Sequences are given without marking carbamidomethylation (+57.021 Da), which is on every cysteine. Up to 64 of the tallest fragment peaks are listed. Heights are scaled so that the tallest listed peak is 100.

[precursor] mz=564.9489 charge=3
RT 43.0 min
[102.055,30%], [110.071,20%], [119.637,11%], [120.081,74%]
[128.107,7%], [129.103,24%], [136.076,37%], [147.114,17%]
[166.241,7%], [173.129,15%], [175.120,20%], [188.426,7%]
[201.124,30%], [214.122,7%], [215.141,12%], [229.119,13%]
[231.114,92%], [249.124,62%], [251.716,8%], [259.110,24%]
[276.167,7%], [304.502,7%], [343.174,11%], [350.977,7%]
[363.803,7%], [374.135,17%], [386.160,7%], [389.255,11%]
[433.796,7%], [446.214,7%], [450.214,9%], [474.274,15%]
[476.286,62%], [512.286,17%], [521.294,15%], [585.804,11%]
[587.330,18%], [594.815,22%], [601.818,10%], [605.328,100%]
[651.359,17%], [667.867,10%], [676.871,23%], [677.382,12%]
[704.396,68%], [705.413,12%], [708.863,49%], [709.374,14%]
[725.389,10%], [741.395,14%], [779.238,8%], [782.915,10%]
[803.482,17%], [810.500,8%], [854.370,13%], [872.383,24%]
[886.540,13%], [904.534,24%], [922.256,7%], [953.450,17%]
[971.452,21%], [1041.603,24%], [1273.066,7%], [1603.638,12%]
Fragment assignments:
y1	175.120
y2	276.167
y3	389.255
y4	476.286
y5	605.328
y6	704.396
y7	803.482
y9^2	521.294
y10^2	594.815
y11^2	651.359
y12^2	708.863
y5-H2O	587.330
y9-H2O^2	512.286
y10-H2O^2	585.804
b2-H2O	259.110
b3-H2O	374.135
b6-H2O^2	386.160
b7-H2O	872.383
b8-H2O	971.452
a1	102.055
a2	249.124
int(TV-CO)	173.129
int(TV)	201.124
int(LT)	215.141
int(DL)	229.119
imm H	110.071
imm F	120.081
First choice: EFDLM[Oxidation]HTVVESLTR (almost certain, 99%)
Chemical formula: C73H117N19O25S
Precursor error: +3.5 ppm
Share of listed intensity explained: 59%
Bond coverage: 11 of 13
Source protein: Collagen alpha-1(XIV) chain (COL14A1, Q05707)
Location: 319-332
Observed mass: 1691.825 Da
Stretches of unproven order: E1-F2, H6-T7

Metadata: Material from Homo sapiens was analysed. Which fragmentation method? HCD.